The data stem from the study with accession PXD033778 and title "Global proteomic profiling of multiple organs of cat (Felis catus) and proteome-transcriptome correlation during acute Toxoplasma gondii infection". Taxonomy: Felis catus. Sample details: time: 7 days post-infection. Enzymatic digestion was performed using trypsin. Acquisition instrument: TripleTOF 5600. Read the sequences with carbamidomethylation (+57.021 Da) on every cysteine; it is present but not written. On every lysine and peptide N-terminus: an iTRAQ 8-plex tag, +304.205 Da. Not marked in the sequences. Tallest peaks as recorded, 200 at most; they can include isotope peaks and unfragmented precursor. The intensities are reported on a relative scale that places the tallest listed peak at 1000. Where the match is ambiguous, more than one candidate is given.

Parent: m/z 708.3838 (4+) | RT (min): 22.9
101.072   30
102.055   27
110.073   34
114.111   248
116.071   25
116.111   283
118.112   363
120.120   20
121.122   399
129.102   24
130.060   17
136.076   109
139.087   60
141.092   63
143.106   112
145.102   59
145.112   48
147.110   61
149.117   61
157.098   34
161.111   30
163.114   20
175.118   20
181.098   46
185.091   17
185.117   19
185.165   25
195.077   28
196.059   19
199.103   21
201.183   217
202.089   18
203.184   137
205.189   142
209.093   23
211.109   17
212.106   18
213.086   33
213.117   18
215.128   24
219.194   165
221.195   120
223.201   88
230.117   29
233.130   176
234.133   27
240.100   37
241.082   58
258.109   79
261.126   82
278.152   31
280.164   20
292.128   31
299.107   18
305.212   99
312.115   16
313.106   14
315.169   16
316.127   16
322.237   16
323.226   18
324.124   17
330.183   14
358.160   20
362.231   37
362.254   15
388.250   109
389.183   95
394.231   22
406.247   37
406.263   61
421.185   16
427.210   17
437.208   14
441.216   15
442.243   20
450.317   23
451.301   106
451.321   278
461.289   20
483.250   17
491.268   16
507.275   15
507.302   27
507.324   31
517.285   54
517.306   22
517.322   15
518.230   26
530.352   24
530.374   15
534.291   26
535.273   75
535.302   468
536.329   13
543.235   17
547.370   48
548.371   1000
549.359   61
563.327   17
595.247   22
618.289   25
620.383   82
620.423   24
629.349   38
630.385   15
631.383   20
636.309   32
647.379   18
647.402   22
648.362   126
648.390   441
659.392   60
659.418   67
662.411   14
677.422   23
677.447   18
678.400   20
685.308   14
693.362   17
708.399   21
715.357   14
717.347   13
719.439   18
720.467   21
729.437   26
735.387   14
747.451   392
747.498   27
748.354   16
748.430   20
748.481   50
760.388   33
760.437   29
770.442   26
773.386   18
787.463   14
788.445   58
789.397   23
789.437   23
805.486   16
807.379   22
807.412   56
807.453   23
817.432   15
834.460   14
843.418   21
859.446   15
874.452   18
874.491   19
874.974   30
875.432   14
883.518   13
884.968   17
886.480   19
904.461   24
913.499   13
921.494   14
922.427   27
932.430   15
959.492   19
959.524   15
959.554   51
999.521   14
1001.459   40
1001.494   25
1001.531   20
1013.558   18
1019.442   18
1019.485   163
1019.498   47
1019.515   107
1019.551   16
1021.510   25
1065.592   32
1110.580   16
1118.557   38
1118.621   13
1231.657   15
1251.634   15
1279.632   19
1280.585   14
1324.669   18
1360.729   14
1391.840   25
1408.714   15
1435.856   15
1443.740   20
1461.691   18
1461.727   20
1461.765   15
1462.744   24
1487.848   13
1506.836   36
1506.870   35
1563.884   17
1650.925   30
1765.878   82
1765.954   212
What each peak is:
- y(1)+, 451.321
- y(2)+, 548.371
- y(3)+, 677.422
- y(4)+, 805.486
- y(6)+, 1065.592
- y(9)+, 1324.669
- b(1)+, 406.263
- b(2)+, 535.302
- b(3)+, 648.390
- b(4)+, 747.451
- b(7)+, 1391.840
- b(8)+, 1506.870
- b(9)+, 1563.884
- b(10)+, 1650.925
- b(11)+, 1765.954
- y(4)-H2O+, 787.463
- y(4)-NH3+, 788.445
- y(4)-H2O++, 394.231
- b(3)-H2O+, 630.385
- b(11)-NH3++, 874.974
- int. PY-CO, 233.130
- int. QE-H2O, 240.100
- int. QE, 258.109
- int. PY, 261.126
- int. YQ, 292.128
- int. PYQ, 389.183
- int. PYQE, 518.230
- Imm-Q, 101.072
- Imm-E, 102.055
- Imm-Y, 136.076
- intact tag, 305.212
- tag reporter, 114.111
- tag reporter, 116.111
- tag reporter, 118.112
- tag reporter, 120.120
- tag reporter, 121.122
- int. PY-CO iso1, 234.133
Top candidate: TEIVPDKDGSDPYQEPK
How sure: very high
Mods: only the fixed ones
Chemical formula: C104[13C]21H200N29[15N]3O41
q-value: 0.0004
From protein: ethanolamine-phosphate cytidylyltransferase (PCYT2, A0ABI7YH40)
Protein's organism: Felis catus